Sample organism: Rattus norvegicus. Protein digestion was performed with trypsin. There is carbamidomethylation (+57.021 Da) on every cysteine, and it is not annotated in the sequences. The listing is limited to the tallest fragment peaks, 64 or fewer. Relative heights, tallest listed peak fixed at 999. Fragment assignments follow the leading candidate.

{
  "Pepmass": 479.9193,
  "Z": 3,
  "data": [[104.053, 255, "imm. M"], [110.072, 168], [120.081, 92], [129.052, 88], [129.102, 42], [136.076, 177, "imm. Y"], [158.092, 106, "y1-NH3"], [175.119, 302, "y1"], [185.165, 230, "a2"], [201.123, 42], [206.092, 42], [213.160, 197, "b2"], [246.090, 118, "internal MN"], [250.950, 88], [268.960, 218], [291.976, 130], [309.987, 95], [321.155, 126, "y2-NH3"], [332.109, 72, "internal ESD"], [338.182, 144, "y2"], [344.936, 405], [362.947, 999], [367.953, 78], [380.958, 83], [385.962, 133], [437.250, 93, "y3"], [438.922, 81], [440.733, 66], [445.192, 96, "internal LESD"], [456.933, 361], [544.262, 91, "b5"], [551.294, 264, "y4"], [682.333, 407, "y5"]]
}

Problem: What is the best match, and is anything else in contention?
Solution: VLESDLVMNVYR
Confidence: very high

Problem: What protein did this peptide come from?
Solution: Fatty acid synthase (Fasn, P12785), residues 1489 to 1500.

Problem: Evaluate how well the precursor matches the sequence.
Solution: By calculation the m/z is 479.9184, which means an error of +1.9 ppm.